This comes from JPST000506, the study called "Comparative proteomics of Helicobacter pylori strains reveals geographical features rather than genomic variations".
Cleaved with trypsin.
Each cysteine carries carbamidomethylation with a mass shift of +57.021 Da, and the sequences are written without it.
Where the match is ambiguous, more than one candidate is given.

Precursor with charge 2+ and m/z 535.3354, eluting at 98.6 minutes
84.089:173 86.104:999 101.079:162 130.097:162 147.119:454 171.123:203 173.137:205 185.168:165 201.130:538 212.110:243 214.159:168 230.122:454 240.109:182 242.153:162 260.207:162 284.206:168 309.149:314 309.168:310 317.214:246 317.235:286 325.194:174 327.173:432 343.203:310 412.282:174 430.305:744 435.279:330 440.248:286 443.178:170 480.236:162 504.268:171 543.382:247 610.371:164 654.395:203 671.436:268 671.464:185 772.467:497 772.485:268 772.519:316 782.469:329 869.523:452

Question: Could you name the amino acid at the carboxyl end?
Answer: That is lysine (K).

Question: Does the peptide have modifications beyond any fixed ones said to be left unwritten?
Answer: No modification to report.

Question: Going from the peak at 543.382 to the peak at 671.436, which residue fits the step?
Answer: The gap comes to 128.054. The residue that fits is glutamine (Q), residue mass 128.059.

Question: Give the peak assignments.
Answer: y1 +K (147.119), y2 +I (260.207), y3 +G (317.214), y4 +L (430.305), y5 +I (543.382), y6 +Q (671.436), y7 +T (772.485), y8 +P (869.523), y8²⁺ (435.279), b2 +LS (201.130), y6-NH3 (654.395), internal-TQI (343.203), internal-PTQI (440.248)

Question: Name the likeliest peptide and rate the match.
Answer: LSPTQILGIK (firm, 99%)

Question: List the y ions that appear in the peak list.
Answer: y1, y2, y3, y4, y5, y6, y7 and y8.